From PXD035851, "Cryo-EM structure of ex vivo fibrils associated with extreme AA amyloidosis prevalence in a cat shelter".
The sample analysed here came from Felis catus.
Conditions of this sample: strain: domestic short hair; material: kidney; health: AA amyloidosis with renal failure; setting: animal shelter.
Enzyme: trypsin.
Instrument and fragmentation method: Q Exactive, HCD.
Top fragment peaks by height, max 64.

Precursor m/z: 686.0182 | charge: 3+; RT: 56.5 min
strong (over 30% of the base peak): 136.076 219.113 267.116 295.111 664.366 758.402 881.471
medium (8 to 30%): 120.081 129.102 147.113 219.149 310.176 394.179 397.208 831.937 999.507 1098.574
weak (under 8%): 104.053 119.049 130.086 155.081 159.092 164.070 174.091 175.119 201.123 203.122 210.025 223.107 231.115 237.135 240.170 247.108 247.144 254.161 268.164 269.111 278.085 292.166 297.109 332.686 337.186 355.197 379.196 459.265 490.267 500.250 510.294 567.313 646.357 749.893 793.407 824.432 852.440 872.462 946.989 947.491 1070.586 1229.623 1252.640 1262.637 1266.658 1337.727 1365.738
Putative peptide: YMVFPRPVC(cam)LEPGISYK (0.99)
Chemical formula: C96H146N22O24S2 | Calculated mass: 2055.0322 Da | Mass error: +0.3 ppm | Matched intensity: 73% | Backbone bonds with an ion: 12 of 16 | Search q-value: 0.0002 | Protein match: Laminin subunit beta 2 (LAMB2, A0ABI8ASV9) | Order taken from the database: P5-R6, P7-L10
Ion assignments:
imm. M: 104.053
imm. F: 120.081
y1-H2O+: 129.102
y1-NH3+: 130.086
imm. Y: 136.076
y1+: 147.113
int(PG): 155.081
int(IS): 201.123
int(MV-CO): 203.122
int(VF-CO): 219.149
int(MV): 231.115
int(VF): 247.144
int(PR): 254.161
a2+: 267.116
int(PGI): 268.164
y2-H2O+: 292.166
b2+: 295.111
y2+: 310.176
y6++: 332.686
int(PGIS): 355.197
y3-H2O+: 379.196
b3+: 394.179
y3+: 397.208
y4+: 510.294
y5+: 567.313
y6-H2O+: 646.357
y6+: 664.366
y13-NH3++: 749.893
y13++: 758.402
y7+: 793.407
y14++: 831.937
y15-H2O++: 872.462
y15++: 881.471
y16++: 946.989
y16++ M+1: 947.491
y11+: 1262.637